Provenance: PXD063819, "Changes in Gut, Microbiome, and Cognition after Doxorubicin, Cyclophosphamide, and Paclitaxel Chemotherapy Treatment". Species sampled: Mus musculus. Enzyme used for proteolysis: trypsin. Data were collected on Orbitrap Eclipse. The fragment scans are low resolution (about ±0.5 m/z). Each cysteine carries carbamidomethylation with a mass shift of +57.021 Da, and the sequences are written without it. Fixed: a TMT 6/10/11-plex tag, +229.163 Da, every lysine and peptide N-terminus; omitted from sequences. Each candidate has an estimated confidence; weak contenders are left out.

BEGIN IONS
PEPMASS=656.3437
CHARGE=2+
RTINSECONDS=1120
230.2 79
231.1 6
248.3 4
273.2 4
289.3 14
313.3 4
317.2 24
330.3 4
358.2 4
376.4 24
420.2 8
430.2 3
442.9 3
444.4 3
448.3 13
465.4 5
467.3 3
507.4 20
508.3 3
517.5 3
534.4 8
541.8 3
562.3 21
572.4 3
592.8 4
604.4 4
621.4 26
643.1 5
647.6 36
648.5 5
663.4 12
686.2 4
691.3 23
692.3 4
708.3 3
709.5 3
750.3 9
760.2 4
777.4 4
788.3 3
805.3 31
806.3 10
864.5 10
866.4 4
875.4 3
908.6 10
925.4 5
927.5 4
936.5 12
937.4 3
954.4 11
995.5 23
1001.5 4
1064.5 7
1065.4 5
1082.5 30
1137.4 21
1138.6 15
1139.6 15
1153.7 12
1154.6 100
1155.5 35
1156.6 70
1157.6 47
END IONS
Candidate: SMNENMK, probability 0.99
Formula: C48[13C]8H96N12[15N]2O17S2
Theoretical neutral mass: 1310.6728 Da
Explained intensity: 38%
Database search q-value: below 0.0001
Protein: Plasminogen receptor (KT) (Plgrkt, Q9D3P8)
Location: 8-14
Species: Mus musculus
Observed mass: 1310.673 Da
Explained peaks: 289.3 a1, 317.2 b1, 358.2 y1-H2O, 376.4 y1, 420.2 a2, 430.2 b2-H2O, 448.3 b2, 507.4 y2, 508.3 y2 isotope, 534.4 a3, 562.3 b3, 604.4 y3-NH3, 621.4 y3, 647.6 prec-H2O++, 691.3 b4, 692.3 b4 isotope, 750.3 y4, 777.4 a5, 788.3 b5-NH3, 805.3 b5, 806.3 b5 isotope, 864.5 y5, 936.5 b6, 937.4 b6 isotope, 995.5 y6